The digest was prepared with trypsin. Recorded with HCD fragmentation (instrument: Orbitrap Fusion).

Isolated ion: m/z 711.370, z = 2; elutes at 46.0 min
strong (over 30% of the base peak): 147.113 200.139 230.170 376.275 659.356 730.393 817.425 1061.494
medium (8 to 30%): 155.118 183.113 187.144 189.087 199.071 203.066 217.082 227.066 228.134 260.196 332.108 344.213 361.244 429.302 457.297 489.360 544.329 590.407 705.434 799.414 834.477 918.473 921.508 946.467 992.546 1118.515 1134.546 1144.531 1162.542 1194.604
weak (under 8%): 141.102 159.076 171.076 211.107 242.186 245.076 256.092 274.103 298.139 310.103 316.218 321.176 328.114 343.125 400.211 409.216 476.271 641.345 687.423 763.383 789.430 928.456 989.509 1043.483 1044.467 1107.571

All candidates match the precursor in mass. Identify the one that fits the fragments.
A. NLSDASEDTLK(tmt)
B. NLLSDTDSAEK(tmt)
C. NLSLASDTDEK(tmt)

A, NLSDASEDTLK(tmt). How many b and y ions does each candidate match? 10 for A, 3 for B and 4 for C.

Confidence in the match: almost certain
What each peak is: {"a2": 200.139, "y1": 376.275, "intact tag": 230.170, "y3": 590.407, "y4": 705.434, "b2": 228.134, "y6": 921.508, "y2": 489.360, "y5": 834.477, "int SED": 332.108, "y9": 1194.604, "y7": 992.546, "b2-NH3": 211.107, "int SDA": 274.103, "y8": 1107.571, "int SDA-H2O": 256.092, "b3-NH3": 298.139, "y4-H2O": 687.423}